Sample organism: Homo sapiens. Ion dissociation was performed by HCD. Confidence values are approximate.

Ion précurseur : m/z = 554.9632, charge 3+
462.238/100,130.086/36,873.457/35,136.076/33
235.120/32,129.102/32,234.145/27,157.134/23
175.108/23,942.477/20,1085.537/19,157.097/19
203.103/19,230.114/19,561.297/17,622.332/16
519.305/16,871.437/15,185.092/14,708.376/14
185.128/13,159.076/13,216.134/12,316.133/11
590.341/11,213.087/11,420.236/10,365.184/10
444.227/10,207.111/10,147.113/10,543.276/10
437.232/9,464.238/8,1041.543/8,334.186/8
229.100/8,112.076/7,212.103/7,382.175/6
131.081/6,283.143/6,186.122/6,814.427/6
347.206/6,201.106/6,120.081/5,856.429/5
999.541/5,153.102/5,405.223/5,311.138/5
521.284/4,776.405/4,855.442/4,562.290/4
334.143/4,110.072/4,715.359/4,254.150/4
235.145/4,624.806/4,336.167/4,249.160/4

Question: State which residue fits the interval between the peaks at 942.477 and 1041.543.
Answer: Here the gap is 99.066, a match for valine (V) with its residue mass of 99.068.

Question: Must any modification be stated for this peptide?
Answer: Negative.

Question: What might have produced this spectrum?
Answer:
  TTGKPHVAYFVPMSK (confidence 99%)

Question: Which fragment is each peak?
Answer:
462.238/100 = y4+,130.086/36 = y1-NH3+,873.457/35 = unknown,136.076/33 = imm(Y)
235.120/32 = int. PH,129.102/32 = y1-H2O+,234.145/27 = y2+,157.134/23 = unknown
175.108/23 = a2+,942.477/20 = y8+,1085.537/19 = b10-NH3+,157.097/19 = unknown
203.103/19 = b2+,230.114/19 = unknown,561.297/17 = unknown,622.332/16 = b6+
519.305/16 = unknown,871.437/15 = y7+,185.092/14 = b2-H2O+,708.376/14 = y6+
185.128/13 = unknown,159.076/13 = int. TG,216.134/12 = y2-H2O+,316.133/11 = int. PMS
590.341/11 = unknown,213.087/11 = unknown,420.236/10 = int. GKPH,365.184/10 = y3+
444.227/10 = y4-H2O+,207.111/10 = unknown,147.113/10 = y1+,543.276/10 = b10-NH3++
437.232/9 = unknown,464.238/8 = unknown,1041.543/8 = y9+,334.186/8 = int. PHV
229.100/8 = int. PM,112.076/7 = unknown,212.103/7 = unknown,382.175/6 = int. AYF
131.081/6 = int. TG-CO,283.143/6 = int. YF-CO,186.122/6 = int. GK,814.427/6 = unknown
347.206/6 = unknown,201.106/6 = int. PM-CO,120.081/5 = imm(F),856.429/5 = unknown
999.541/5 = unknown,153.102/5 = unknown,405.223/5 = int. PHVA,311.138/5 = int. YF
521.284/4 = unknown,776.405/4 = unknown,855.442/4 = unknown,562.290/4 = unknown
334.143/4 = unknown,110.072/4 = imm(H),715.359/4 = int. PHVAYF,254.150/4 = unknown
235.145/4 = unknown,624.806/4 = unknown,336.167/4 = unknown,249.160/4 = unknown